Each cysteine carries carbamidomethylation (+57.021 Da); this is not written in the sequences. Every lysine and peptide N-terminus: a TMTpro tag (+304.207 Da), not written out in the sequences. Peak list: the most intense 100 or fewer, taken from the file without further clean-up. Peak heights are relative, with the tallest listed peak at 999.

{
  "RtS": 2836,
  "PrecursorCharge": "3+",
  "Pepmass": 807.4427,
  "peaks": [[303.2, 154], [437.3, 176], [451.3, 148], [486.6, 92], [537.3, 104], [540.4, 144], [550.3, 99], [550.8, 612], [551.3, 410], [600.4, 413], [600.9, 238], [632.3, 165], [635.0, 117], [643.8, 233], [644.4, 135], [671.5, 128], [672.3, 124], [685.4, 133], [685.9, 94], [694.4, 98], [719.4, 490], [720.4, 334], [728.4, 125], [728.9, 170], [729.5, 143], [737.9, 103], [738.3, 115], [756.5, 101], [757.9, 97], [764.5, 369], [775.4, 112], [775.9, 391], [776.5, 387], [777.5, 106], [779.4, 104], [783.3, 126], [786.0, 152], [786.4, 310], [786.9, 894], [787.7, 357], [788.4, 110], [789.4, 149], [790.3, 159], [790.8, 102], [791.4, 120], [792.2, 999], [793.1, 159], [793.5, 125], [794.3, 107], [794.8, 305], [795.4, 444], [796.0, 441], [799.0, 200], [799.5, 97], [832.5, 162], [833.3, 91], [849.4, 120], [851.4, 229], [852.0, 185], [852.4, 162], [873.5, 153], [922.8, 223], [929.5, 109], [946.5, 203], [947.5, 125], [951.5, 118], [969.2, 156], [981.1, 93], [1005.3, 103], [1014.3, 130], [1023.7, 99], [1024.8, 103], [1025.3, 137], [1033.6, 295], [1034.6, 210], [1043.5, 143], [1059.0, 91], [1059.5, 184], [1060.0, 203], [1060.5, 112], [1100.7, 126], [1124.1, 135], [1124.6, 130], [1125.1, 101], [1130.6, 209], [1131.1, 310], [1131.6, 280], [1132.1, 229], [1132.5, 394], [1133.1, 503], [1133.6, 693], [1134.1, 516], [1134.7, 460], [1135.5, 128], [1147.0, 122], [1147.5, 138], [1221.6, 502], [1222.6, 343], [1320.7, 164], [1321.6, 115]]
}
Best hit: RQGVQVQVSTSNISSLEGAR - 99%
Molecular formula: C94[13C]7H175N31[15N]2O35; Monoisotopic mass: 2419.3104 Da; Precursor error: -1.7 ppm; Bonds covered: 10 of 19; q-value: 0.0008; Protein's organism: Homo sapiens; Observed mass: 2419.306 Da; Order not shown by the fragments: R1-Q5, V6-Q7, S15-E17, G18-R20
Fragment assignments:
mz,ion
303.2,y3 +GAR
632.3,y6 +SLE
719.4,y7 +S
832.5,y8 +I
946.5,y9 +N
1033.6,y10 +S
1221.6,y12 +ST
1320.7,y13 +V
873.5,b5
437.3,b5 2+
1100.7,b7 +VQ
550.8,b7 2+
600.4,b8 2+ +V
643.8,b9 2+ +S
694.4,b10 2+ +T
737.9,b11 2+ +S
795.4,b12 2+ +N
851.4,b13 2+ +I
1059.5,b17 2+
929.5,y9-NH3 or b15-H2O 2+
833.3,y8 M+1
947.5,y9 M+1
1034.6,y10 M+1
1222.6,y12 M+1
1321.6,y13 M+1

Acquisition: The origin of the sample is Homo sapiens. The sample: strain: Ramos; material: cells; extract: streptavidin enrichment of probe-labelled proteins (protein-directed ABPP); method: TMT multiplex, MS3, Orbitrap; multiplexed conditions: DMSO or competitors FWG-1A, FWG-1B, FWG-2A, FWG-2B (50 µM, 3 h) followed by alkyne probes FWG-3A, FWG-3B, FWG-4A, FWG-4B (10 µM, 1 h); fraction: 07. Protease: trypsin. The method of fragmentation was CID. MS2 resolution: low (0.5 m/z tolerance).